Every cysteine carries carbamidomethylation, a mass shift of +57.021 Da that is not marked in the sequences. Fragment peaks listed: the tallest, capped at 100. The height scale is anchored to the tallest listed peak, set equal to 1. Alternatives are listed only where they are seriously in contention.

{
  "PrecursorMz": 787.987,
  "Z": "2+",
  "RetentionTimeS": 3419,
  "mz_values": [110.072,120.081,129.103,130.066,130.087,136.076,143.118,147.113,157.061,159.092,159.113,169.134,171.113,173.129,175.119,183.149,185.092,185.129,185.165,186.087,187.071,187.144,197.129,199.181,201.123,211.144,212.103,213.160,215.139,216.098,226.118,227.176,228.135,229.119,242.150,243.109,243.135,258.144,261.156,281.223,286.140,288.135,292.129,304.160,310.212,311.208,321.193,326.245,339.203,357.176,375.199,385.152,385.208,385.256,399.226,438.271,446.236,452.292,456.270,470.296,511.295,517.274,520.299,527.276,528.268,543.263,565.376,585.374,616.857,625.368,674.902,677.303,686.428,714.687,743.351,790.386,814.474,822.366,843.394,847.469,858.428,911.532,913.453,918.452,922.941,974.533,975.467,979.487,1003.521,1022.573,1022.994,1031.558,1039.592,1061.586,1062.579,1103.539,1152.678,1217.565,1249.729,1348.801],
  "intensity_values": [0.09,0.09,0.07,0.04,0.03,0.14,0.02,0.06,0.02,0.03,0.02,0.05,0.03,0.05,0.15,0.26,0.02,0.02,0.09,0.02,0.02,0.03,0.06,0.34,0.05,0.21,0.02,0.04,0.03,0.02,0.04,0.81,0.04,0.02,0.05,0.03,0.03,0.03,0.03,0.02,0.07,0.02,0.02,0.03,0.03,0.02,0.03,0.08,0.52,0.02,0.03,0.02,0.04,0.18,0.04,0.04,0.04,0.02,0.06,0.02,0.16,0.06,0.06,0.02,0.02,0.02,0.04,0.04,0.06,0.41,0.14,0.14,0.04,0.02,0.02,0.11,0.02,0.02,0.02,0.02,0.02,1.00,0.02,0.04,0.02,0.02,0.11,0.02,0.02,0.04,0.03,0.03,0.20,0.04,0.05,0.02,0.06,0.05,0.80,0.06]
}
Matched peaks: 169.13 int(VP-CO); 173.13 int(SI-CO); 175.12 y1; 183.15 int(PI-CO); 185.17 int(LV-CO); 197.13 int(VP); 199.18 a2; 201.12 int(SI); 211.14 int(PI); 213.16 int(LV); 226.12 int(QP); 227.18 b2; 242.15 int(IQ); 310.21 int(LVP); 326.25 b3; 339.20 int(PIQ); 385.26 y3; 399.23 y7-NH3^2; 438.27 int(VPIQ); 456.27 y8^2; 511.30 y9-H2O^2; 520.30 y9^2; 527.28 int(PQTSI); 585.37 y5; 616.86 y11-NH3^2; 625.37 y11^2; 674.90 y12^2; 814.47 y7; 911.53 y8; 1022.57 y9-NH3; 1039.59 y9; 1152.68 y10; 1249.73 y11; 1348.80 y12
Candidate: ILVPIQPQTSIPIR
Probability: 0.99
Modified residues: none
Elemental formula: C73H127N19O19
Theoretical neutral mass: 1573.9556 Da
Cleavages seen: 9 of 13
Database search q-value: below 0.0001
Species: Photorhabdus laumondii
Observed mass: 1573.959 Da

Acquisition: This one is from Photorhabdus laumondii. Protease: trypsin. Spectra from Q Exactive.